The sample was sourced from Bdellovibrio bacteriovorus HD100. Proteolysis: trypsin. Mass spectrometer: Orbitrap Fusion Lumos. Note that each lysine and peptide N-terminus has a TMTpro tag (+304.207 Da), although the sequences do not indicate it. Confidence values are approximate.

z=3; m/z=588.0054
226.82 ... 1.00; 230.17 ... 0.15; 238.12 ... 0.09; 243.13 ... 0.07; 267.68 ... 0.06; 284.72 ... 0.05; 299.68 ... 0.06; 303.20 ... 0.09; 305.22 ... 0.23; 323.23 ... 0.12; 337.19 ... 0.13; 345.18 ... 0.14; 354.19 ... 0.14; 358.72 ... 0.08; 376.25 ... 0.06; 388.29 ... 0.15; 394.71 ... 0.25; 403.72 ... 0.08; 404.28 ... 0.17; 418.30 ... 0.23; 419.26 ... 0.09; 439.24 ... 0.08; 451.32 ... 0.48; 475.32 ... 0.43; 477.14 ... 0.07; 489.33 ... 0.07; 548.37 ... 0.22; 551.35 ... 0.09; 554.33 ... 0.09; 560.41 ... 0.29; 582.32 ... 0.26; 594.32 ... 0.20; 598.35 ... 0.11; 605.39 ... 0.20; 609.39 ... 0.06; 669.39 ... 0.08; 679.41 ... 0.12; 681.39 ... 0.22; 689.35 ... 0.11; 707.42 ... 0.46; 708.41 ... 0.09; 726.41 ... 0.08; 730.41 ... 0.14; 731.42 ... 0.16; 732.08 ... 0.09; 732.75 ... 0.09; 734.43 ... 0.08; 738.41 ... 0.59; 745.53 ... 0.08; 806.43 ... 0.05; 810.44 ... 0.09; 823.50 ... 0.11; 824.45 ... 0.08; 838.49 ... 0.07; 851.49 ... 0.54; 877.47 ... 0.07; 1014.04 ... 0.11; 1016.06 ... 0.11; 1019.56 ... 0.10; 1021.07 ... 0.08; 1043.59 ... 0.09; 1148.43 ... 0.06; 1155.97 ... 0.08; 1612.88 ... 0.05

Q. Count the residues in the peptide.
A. Its length is 10 residues.

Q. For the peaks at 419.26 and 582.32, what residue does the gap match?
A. The observed gap, 163.06, agrees with the residue mass of tyrosine (Y), 163.06.

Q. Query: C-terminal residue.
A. Lysine, symbol K.

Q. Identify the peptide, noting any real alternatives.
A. NYVGLIEAM[Oxidation]K, 0.99

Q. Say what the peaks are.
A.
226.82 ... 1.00 ?; 230.17 ... 0.15 ?; 238.12 ... 0.09 ?; 243.13 ... 0.07 ?; 267.68 ... 0.06 y(2)-CH4SO++; 284.72 ... 0.05 ?; 299.68 ... 0.06 y(2)++; 303.20 ... 0.09 ?; 305.22 ... 0.23 intact tag; 323.23 ... 0.12 ?; 337.19 ... 0.13 ?; 345.18 ... 0.14 ?; 354.19 ... 0.14 ?; 358.72 ... 0.08 ?; 376.25 ... 0.06 ?; 388.29 ... 0.15 ?; 394.71 ... 0.25 ?; 403.72 ... 0.08 ?; 404.28 ... 0.17 ?; 418.30 ... 0.23 ?; 419.26 ... 0.09 b(1); 439.24 ... 0.08 ?; 451.32 ... 0.48 y(1); 475.32 ... 0.43 ?; 477.14 ... 0.07 ?; 489.33 ... 0.07 ?; 548.37 ... 0.22 ?; 551.35 ... 0.09 ?; 554.33 ... 0.09 a(2); 560.41 ... 0.29 ?; 582.32 ... 0.26 b(2); 594.32 ... 0.20 ?; 598.35 ... 0.11 y(2); 605.39 ... 0.20 y(3)-CH4SO; 609.39 ... 0.06 ?; 669.39 ... 0.08 y(3); 679.41 ... 0.12 ?; 681.39 ... 0.22 b(3); 689.35 ... 0.11 ?; 707.42 ... 0.46 ?; 708.41 ... 0.09 ?; 726.41 ... 0.08 ?; 730.41 ... 0.14 ?; 731.42 ... 0.16 ?; 732.08 ... 0.09 ?; 732.75 ... 0.09 ?; 734.43 ... 0.08 y(4)-CH4SO; 738.41 ... 0.59 b(4); 745.53 ... 0.08 ?; 806.43 ... 0.05 ?; 810.44 ... 0.09 ?; 823.50 ... 0.11 a(5); 824.45 ... 0.08 ?; 838.49 ... 0.07 ?; 851.49 ... 0.54 b(5); 877.47 ... 0.07 ?; 1014.04 ... 0.11 ?; 1016.06 ... 0.11 ?; 1019.56 ... 0.10 ?; 1021.07 ... 0.08 ?; 1043.59 ... 0.09 ?; 1148.43 ... 0.06 ?; 1155.97 ... 0.08 ?; 1612.88 ... 0.05 ?

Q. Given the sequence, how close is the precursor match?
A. The m/z calculates to 588.0070, so the error is -2.7 ppm.

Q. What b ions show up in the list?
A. b1, b2, b3, b4 and b5.